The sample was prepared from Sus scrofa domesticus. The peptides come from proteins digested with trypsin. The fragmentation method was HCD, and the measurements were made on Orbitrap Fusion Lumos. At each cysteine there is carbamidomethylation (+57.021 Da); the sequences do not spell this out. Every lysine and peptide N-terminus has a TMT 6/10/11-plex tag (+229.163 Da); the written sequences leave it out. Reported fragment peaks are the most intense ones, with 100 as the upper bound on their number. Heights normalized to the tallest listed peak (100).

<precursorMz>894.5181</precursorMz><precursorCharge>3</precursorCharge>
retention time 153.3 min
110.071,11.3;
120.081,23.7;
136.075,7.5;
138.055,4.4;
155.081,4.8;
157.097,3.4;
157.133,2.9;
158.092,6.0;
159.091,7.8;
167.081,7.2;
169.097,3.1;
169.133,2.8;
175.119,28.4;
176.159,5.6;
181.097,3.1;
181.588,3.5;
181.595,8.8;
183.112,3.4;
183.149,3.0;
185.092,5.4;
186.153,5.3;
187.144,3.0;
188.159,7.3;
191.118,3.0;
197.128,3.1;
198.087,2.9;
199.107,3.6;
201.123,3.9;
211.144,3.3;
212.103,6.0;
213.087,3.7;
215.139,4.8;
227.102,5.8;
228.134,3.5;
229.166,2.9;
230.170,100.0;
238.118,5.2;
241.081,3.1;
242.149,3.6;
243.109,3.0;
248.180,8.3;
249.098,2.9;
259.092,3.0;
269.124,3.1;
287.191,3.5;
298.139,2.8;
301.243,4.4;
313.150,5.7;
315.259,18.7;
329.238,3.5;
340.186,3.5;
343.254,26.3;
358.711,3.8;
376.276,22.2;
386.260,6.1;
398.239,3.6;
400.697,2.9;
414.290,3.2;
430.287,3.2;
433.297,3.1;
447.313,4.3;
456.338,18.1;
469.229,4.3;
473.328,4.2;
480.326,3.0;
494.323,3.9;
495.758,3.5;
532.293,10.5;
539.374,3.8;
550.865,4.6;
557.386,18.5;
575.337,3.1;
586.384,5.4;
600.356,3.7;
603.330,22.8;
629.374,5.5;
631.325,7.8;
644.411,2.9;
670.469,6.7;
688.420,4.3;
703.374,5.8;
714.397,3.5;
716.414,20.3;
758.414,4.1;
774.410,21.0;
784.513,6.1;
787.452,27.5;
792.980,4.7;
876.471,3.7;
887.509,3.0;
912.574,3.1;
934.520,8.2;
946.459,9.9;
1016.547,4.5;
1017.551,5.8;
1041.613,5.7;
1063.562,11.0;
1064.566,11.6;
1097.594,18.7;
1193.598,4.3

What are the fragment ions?
m/z 158.092: y1-NH3
m/z 159.091: Imm-W
m/z 175.119: y1
m/z 230.170: intact tag
m/z 315.259: a1
m/z 340.186: internal PIE
m/z 343.254: b1
m/z 456.338: b2
m/z 469.229: internal PIEE
m/z 539.374: b3-H2O
m/z 557.386: b3
m/z 629.374: y5
m/z 670.469: b4
m/z 758.414: y6
m/z 784.513: b5
m/z 792.980: b9++
m/z 912.574: b6
m/z 1041.613: b7
m/z 1097.594: y9

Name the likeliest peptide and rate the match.
LITINQEWKPIEELQNVR (prob. 0.99)

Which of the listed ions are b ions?
b1, b2, b3, b4, b5, b6, b7 and b9.

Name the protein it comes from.
Normal mucosa of esophagus-specific gene 1 protein (A0A8D1GCT8), residues 106 to 123 (other genes whose proteins hold it: 3).